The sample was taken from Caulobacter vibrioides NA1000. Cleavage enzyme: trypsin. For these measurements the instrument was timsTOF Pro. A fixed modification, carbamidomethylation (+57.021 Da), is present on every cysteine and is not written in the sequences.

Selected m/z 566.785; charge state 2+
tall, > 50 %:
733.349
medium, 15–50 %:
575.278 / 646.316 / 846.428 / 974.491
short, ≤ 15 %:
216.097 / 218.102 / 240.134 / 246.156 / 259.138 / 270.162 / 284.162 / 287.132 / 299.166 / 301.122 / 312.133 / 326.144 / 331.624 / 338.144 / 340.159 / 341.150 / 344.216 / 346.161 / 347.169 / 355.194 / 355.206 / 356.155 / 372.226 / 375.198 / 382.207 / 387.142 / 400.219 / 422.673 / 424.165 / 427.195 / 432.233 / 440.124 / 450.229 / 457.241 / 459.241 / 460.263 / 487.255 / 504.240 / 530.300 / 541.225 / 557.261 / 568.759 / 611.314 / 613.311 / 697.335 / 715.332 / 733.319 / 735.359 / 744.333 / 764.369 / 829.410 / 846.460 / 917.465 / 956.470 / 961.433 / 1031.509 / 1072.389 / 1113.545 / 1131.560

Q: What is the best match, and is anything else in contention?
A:
1) TGGALSAAEEAR (99%)

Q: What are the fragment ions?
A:
* 216.097 = b3
* 246.156 = y2
* 259.138 = a4
* 287.132 = b4
* 372.226 = a5
* 375.198 = y3
* 382.207 = b5-H2O
* 400.219 = b5
* 450.229 = y9-H2O 2+
* 459.241 = y9 2+
* 487.255 = b6
* 504.240 = y4
* 557.261 = y5-H2O
* 575.278 = y5
* 611.314 = b8-H2O
* 646.316 = y6
* 715.332 = y7-H2O
* 733.349 = y7
* 829.410 = y8-NH3
* 846.428 = y8
* 917.465 = y9
* 956.470 = y10-H2O
* 974.491 = y10
* 1031.509 = y11

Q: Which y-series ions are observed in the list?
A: y2, y3, y4, y5, y6, y7, y8, y9, y10 and y11.

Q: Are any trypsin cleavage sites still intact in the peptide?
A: No.

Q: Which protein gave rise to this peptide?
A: Endoglucanase H (CCNA_02137, A0A0H3C9N9), residues 858 to 869.

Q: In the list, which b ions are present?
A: b3, b4, b5 and b6.